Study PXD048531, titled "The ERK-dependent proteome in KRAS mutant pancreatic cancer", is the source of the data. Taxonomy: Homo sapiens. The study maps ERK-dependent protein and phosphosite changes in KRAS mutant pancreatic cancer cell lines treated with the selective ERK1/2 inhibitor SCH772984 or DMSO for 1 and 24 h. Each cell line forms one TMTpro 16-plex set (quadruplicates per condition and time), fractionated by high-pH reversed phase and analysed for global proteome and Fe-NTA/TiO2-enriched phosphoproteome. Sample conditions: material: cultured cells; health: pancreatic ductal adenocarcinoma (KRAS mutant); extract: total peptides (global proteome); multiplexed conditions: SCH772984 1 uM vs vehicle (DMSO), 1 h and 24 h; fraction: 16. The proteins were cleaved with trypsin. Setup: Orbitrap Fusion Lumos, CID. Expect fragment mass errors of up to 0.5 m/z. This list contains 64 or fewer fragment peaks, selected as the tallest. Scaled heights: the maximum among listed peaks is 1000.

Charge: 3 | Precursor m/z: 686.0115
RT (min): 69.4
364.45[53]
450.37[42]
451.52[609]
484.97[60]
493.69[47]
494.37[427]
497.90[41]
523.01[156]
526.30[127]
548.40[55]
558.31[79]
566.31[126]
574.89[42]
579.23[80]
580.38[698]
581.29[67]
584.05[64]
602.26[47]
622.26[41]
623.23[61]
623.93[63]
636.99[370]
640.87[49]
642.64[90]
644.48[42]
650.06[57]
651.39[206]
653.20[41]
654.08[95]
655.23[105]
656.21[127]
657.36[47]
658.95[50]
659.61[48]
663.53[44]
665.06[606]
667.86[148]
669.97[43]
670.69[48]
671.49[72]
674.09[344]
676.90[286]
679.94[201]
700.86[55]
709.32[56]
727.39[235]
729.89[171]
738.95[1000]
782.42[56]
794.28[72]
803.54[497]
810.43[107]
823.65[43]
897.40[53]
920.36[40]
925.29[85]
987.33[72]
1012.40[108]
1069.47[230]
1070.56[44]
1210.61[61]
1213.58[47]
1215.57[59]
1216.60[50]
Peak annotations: 494.37: y5(2+) | 523.01: y6(2+) | 526.30: b8-H2O(2+) | 566.31: y7(2+) | 580.38: y2 | 581.29: y2 iso1 | 623.93: y8(2+) | 656.21: b10-H2O(2+) | 665.06: b10(2+) | 674.09: y9(2+) | 679.94: parent-H2O(3+) | 709.32: b4 | 727.39: y3 | 729.89: b11-H2O(2+) | 738.95: b11(2+) | 782.42: a5 | 803.54: b12(2+) | 810.43: b5 | 925.29: b6 | 1012.40: b7 | 1069.47: b8 | 1070.56: b8 iso1
Call: (tmtpro)-DMGTTDSGPYFEK(tmtpro)
Assignment confidence: almost certain
Modifications: a TMTpro tag on the N-terminus and a TMTpro tag on K13 | Theoretical neutral mass: 2055.0116 Da | From protein: Trinucleotide repeat-containing gene 6B protein (TNRC6B, Q9UPQ9) | Protein positions: 1125-1137 | Species: Homo sapiens